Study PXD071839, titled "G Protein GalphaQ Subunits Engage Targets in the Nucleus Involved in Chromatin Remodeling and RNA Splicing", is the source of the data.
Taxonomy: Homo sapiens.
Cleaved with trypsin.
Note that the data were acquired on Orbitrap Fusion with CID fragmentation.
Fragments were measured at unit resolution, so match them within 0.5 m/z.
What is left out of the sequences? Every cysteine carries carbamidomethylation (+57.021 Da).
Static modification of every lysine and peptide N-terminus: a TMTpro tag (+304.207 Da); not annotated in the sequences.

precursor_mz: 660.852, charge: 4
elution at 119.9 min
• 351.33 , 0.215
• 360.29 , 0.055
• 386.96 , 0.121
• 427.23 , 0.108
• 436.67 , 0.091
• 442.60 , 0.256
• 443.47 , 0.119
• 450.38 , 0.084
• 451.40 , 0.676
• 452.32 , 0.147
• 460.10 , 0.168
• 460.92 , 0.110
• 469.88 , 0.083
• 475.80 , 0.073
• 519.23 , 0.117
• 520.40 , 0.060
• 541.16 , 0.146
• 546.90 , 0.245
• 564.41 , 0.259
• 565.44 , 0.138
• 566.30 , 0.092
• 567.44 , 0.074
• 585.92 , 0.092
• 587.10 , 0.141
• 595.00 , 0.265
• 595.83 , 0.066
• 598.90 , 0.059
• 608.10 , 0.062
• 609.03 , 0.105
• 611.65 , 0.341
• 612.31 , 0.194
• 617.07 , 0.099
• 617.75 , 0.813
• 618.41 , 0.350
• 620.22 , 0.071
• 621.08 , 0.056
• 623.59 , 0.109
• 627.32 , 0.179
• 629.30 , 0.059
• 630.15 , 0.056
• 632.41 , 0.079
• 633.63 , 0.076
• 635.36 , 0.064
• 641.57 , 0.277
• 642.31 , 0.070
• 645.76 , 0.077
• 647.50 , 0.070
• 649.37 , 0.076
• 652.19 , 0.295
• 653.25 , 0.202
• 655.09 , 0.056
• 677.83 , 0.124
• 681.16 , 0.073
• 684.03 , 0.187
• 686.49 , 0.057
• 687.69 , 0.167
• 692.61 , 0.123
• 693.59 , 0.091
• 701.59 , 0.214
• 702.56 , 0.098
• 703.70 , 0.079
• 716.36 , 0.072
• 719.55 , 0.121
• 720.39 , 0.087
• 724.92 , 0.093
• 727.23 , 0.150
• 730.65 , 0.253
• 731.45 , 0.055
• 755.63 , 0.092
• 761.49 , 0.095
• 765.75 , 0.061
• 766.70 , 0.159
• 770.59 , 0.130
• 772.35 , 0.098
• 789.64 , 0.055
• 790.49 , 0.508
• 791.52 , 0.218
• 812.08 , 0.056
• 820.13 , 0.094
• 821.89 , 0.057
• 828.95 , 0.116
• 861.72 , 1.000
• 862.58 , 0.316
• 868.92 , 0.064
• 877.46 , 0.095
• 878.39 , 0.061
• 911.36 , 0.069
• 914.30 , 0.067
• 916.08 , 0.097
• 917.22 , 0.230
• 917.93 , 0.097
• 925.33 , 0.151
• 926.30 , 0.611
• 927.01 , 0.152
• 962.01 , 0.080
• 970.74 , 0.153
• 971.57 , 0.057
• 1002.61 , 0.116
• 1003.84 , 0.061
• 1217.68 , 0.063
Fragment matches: 451.40: y1 +K; 564.41: y2 +L; 701.59: y3 +H; 595.00: y7^2; 770.59: y10^2 +DVH; 820.13: y11^2 +V; 877.46: y12^2 +D; 926.30: y13^2 +P; 617.75: y13^3; 519.23: b2 +VD; 632.41: b3 +I; 719.55: b4 +S; 790.49: b5 +A; 1002.61: b7 +PD; 609.03: b9^2 +VD; 727.23: b11^2 +VH; 755.63: b12^2 +G; 861.72: b14^2 +PD; 970.74: b15^2 +W(diox); 452.32: y1 isotope; 702.56: y3 isotope; 791.52: b5 isotope
What it could be: {"VDISAPDVDVHGPDW(diox)HLK": "90%"}
Modifications: dioxidation on W15 | Elemental formula: C106[13C]14H184N26[15N]4O36 | Intensity explained: 40% | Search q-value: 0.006 | Order taken from the database: V1-D2, V10-H11, P13-D14